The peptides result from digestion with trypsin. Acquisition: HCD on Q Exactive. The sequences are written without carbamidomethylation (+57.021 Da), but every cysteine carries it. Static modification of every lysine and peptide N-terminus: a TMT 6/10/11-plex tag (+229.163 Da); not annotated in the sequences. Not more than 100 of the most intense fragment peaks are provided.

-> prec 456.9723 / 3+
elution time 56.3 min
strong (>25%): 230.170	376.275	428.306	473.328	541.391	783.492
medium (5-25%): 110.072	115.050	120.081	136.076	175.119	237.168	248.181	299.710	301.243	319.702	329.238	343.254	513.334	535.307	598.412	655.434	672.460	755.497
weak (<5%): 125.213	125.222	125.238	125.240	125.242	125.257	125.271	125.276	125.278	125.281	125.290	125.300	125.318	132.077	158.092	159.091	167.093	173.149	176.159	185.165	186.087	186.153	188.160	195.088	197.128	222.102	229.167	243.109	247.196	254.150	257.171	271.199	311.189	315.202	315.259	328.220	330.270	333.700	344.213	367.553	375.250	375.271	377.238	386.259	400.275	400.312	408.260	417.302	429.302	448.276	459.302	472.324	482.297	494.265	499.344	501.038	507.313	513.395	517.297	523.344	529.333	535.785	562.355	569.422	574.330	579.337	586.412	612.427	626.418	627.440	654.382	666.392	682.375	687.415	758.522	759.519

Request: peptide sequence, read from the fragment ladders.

Precursor m/z 456.9723, charge 3+, neutral mass 1367.895 Da.

y ladder (C-terminus first), start = water + proton (19.018):
y1 376.275: +357.257 = K(+229.16)
y2 473.328: +97.053 = P
y3 586.412: +113.084 = L/I
From the final y ion to the whole peptide (MH+): 782.49 = a gap, left open

Stepping through the b ions from the N-terminus, beginning from a proton (1.007):
b1 329.238: +328.231 = V with the terminal +229.16
b2 428.306: +99.068 = V
b3 541.391: +113.085 = L/I
b4 598.412: +57.021 = G
b5 655.434: +57.022 = G
b6 783.492: +128.058 = Q
The gap from the last b ion to the whole peptide (MH+, less water) is 567.40, which corresponds to a gap, left open

The matching peptide is VVLGGQLPK; 1367.891 Da is its calculated mass. Caveat: nothing in these steps tells L from I.

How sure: 99%
Fragment ions: GG internal at 115.050 | GQ-CO internal at 158.092 | GQ internal at 186.087 | cleaved tag at 230.170 | y2++ at 237.168 | GGQ internal at 243.109 | a1 at 301.243 | b1 at 329.238 | y1 at 376.275 | a2 at 400.312 | b2 at 428.306 | y2 at 473.328 | a3 at 513.395 | b3 at 541.391 | y3 at 586.412 | b4 at 598.412 | a5 at 627.440 | b5 at 655.434 | a6 at 755.497 | b6 at 783.492